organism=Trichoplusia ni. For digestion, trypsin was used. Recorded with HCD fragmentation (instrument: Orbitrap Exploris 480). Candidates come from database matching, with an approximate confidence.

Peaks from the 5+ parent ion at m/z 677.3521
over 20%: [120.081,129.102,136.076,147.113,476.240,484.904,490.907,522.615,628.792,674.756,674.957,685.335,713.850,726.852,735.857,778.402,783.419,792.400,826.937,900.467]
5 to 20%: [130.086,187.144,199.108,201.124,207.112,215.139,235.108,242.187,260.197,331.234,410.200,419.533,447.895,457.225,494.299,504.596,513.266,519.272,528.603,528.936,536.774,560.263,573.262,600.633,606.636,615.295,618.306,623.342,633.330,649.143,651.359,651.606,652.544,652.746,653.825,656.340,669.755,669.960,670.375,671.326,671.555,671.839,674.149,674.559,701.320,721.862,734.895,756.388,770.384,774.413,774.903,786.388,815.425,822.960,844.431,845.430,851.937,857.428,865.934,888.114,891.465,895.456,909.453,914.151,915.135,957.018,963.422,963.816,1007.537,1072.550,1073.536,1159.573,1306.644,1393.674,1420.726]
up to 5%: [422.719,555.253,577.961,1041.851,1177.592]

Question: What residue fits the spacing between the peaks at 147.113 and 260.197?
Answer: They sit 113.084 apart, and that matches leucine or isoleucine (L/I) (residue mass 113.084).

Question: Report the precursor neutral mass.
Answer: 3381.724 Da [(m/z − 1.00728) × 5].

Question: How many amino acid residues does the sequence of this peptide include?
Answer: 29 residues long.

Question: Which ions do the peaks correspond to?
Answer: 120.081 = immonium F, 129.102 = y1-H2O, 130.086 = y1-NH3, 136.076 = immonium Y, 147.113 = y1, 187.144 = internal IT-CO, 215.139 = internal IT, 235.108 = b4-NH3++, 242.187 = y2-H2O, 260.197 = y2, 331.234 = y3, 419.533 = b11+++, 457.225 = b12+++, 490.907 = b13+++, 494.299 = y4, 522.615 = y13+++, 528.603 = b14+++, 528.936 = b14+++ M+1, 555.253 = b5-H2O, 560.263 = b10++, 573.262 = b5, 606.636 = b16+++, 623.342 = y5, 628.792 = b11++, 670.375 = y11++, 685.335 = b12++, 701.320 = b7, 726.852 = b13-H2O++, 734.895 = y12++, 735.857 = b13++, 774.413 = y13-H2O++, 774.903 = y13-NH3++, 783.419 = y13++, 792.400 = b14++, 826.937 = y14++, 857.428 = b15-NH3++, 865.934 = b15++, 891.465 = y15-H2O++, 900.467 = y15++, 909.453 = b16++, 957.018 = y16++, 963.422 = b9, 963.816 = b25+++, 1007.537 = y17++, 1041.851 = b27+++

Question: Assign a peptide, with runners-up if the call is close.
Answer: (+42.01)-ARESSAGFDRHITIFSPEGRLYQVEYALK - 0.99

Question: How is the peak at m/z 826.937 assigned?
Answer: m/z 826.937: y14++, the last 14 residues (SPEGRLYQVEYALK), charge 2+.

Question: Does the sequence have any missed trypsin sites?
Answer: Uncut after R2, R10 and R20; total 3.

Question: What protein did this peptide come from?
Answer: Proteasome subunit alpha type (LOC113498313, A0A7E5W0F4), residues 2 to 30.